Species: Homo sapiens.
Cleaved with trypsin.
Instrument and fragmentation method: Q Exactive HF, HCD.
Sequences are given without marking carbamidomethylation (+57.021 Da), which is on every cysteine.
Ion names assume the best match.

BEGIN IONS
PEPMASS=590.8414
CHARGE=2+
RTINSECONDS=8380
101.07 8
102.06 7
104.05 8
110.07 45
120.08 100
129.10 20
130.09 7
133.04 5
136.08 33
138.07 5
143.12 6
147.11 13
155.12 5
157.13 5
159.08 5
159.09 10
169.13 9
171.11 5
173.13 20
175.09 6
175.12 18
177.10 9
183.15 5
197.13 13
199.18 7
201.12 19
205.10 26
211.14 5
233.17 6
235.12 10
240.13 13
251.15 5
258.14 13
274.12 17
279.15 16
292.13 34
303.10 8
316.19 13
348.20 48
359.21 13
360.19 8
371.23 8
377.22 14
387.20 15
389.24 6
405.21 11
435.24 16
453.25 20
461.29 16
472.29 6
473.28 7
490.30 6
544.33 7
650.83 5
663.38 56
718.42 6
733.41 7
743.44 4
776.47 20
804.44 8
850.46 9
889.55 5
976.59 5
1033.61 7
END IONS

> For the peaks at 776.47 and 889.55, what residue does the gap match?
The two peaks differ by 113.08; this matches leucine or isoleucine (L/I), residue mass 113.08.

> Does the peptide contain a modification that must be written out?
No, none.

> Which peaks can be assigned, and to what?
102.06: y1-H2O, 110.07: imm H, 120.08: imm F, 169.13: internal PV-CO, 177.10: a2, 183.15: internal LP-CO, 197.13: internal PV, 201.12: y2-H2O, 205.10: b2, 211.14: internal LP, 235.12: internal HP, 240.13: internal GSL-H2O, 251.15: internal IH, 258.14: internal GSL, 274.12: b3-H2O, 292.13: b3, 316.19: y3, 348.20: internal PIH, 371.23: internal GSLL, 377.22: a4, 387.20: b4-H2O, 405.21: b4, 435.24: y4-H2O, 453.25: y4, 461.29: internal LPIH, 544.33: internal PIHPV, 663.38: y6, 776.47: y7, 889.55: y8, 976.59: y9, 1033.61: y10

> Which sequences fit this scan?
FGSLLPIHPVT, 0.99